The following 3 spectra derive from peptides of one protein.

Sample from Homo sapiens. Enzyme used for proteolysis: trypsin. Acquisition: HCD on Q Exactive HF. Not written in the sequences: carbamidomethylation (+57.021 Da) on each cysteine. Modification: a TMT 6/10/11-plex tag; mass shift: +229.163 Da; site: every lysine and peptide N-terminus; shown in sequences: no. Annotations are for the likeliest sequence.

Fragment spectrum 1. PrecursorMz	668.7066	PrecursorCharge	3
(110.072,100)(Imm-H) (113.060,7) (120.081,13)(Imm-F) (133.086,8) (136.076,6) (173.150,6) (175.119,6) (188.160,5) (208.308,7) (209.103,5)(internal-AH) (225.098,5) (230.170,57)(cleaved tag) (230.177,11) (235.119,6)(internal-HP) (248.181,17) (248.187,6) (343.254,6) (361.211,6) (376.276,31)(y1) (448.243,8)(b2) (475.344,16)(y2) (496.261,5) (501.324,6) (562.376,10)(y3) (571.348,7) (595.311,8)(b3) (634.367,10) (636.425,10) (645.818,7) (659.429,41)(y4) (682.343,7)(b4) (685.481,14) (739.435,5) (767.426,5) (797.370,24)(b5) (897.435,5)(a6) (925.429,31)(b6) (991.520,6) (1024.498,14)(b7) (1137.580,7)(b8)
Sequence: SMFSDQVLAHPSVK - 99%

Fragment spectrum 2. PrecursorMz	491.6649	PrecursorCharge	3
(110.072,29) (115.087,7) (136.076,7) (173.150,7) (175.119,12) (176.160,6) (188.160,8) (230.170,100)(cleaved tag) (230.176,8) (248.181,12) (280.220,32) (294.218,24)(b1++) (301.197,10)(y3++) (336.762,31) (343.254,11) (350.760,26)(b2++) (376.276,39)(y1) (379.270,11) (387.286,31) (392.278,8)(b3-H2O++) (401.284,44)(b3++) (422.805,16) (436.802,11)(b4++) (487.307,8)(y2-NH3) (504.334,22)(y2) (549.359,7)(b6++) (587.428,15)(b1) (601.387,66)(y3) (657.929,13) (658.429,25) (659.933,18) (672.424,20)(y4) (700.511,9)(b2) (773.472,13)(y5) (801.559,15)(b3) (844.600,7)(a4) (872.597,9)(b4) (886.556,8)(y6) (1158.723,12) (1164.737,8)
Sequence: KLTAPQK - 99%

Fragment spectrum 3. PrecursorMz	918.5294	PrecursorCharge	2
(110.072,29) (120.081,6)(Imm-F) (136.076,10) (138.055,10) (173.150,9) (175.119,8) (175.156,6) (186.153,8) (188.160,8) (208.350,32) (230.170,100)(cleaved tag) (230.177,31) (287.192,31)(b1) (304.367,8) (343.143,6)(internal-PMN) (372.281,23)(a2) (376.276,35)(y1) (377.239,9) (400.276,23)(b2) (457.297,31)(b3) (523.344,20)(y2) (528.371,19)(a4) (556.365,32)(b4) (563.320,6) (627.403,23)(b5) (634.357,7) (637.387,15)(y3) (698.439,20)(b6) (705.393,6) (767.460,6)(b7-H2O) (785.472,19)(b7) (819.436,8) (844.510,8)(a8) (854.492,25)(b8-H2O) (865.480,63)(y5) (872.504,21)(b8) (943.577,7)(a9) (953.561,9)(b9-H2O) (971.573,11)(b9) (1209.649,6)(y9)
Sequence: GIGVAASSVPMNFK - 99%

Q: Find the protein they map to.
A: Tuftelin-interacting protein 11 (TFIP11, Q9UBB9).

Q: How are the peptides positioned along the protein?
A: KLTAPQK (255-261), SMFSDQVLAHPSVK (688-701), GIGVAASSVPMNFK (761-774).

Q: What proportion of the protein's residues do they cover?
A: 35 of 837 residues (4%).